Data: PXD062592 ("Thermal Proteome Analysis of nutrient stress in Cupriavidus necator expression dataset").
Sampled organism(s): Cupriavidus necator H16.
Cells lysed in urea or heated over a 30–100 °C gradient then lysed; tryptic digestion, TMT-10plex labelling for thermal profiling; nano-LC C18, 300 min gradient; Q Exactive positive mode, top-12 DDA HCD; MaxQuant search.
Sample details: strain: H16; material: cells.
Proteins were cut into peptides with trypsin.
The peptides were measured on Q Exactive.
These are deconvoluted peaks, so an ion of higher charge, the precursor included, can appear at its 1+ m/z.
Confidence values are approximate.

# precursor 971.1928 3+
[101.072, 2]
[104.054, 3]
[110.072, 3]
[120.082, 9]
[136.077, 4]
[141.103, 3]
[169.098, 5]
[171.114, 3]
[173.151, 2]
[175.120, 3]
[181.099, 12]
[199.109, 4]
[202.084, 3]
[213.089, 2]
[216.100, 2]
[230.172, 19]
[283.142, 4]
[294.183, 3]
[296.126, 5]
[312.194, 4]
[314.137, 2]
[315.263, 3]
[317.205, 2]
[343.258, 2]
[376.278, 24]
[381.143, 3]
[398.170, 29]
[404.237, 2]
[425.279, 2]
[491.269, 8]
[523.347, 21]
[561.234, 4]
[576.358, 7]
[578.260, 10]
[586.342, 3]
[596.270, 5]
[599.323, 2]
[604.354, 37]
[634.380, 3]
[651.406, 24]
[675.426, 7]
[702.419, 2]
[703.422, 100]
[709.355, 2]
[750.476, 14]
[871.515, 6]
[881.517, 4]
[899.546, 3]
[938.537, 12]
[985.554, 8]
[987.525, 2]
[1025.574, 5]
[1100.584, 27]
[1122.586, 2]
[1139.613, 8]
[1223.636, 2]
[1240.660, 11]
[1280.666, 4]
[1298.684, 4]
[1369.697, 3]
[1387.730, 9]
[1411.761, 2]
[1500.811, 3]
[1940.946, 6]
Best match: (tmt)-SSSLVPANDPTLLFTNSGMVQFK(tmt)
Assignment confidence: 0.99
Mods: a TMT 6/10/11-plex tag on the N-terminus and a TMT 6/10/11-plex tag on K23; Error: -0.0 ppm; Cleavages seen: 20 of 22; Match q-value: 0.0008; Measured neutral mass: 2910.557 Da; Order not shown by the fragments: P6-A7, P10-T11
Peak annotations: 703.422 = b5; 604.354 = b4; 398.170 = PAND internal; 1100.584 = b9; 376.278 = y1; 651.406 = y3; 523.347 = y2; 230.172 = whole tag; 750.476 = y4; 938.537 = y6; 181.099 = PT-H2O internal; 1240.660 = y9; 120.082 = imm(F); 1387.730 = y10; 1139.613 = y8; 491.269 = b3; 985.554 = b8; 675.426 = a5; 576.358 = a4; 871.515 = b7; 169.098 = PA internal; 296.126 = DPT-H2O internal; 1025.574 = y7; 596.270 = PANDPT internal; 283.142 = PAN internal; 1298.684 = b11; 881.517 = y5; 199.109 = PT internal; 312.194 = PTL internal; 1280.666 = b11-H2O; 171.114 = PT-CO internal; 1500.811 = y11; 634.380 = y3-NH3; 294.183 = PTL-H2O internal; 104.054 = imm(M); 202.084 = NS internal; 141.103 = PA-CO internal; 586.342 = b4-H2O; 404.237 = b2; 1223.636 = y9-NH3; 1122.586 = y8-NH3; 101.072 = imm(Q); 216.100 = TN internal; 1411.761 = b12; 314.137 = DPT internal; 317.205 = b1; 425.279 = PTLL internal; 213.089 = DP internal